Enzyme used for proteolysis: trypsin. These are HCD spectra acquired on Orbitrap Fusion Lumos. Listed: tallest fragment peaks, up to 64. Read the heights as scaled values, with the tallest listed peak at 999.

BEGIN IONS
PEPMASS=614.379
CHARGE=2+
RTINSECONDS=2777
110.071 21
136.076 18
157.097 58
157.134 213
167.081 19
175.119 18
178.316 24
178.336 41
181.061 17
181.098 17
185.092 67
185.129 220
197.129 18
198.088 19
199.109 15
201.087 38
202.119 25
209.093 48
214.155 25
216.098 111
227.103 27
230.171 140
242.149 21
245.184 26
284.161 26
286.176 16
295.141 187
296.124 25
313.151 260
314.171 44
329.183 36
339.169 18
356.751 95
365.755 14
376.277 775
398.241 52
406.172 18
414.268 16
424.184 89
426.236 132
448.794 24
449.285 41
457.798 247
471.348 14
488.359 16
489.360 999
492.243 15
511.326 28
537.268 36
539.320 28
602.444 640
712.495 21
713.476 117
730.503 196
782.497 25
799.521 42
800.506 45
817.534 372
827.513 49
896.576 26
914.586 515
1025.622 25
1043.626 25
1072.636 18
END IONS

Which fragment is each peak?
376.28 = y1 +K[+229.1629], 489.36 = y2 +L, 602.44 = y3 +L, 730.50 = y4 +Q, 365.76 = y4 2+, 817.53 = y5 +S, 914.59 = y6 +P, 457.80 = y6 2+, 1043.63 = y7 +E, 185.13 = b2 +LA, 314.17 = b3 +E, 471.35 = y2-H2O, 712.50 = y4-H2O, 713.48 = y4-NH3, 799.52 = y5-H2O, 800.51 = y5-NH3, 896.58 = y6-H2O, 448.79 = y6-H2O 2+, 449.29 = y6-NH3 2+, 1025.62 = y7-H2O, 157.13 = a2, 286.18 = a3, 157.10 = internal PS-CO, 167.08 = internal PS-H2O, 185.09 = internal PS, 198.09 = internal SQ-H2O, 199.11 = internal EP-CO, 201.09 = internal AE, 209.09 = internal EP-H2O, 214.16 = internal QL-CO, 216.10 = internal SQ, 227.10 = internal EP, 242.15 = internal QL, 295.14 = internal PSQ-H2O, 313.15 = internal PSQ, 329.18 = internal SQL, 426.24 = internal PSQL, 539.32 = internal PSQLL, 230.17 = whole tag

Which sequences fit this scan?
LAEPSQLLK[+229.1629]
Chance of being right: 99%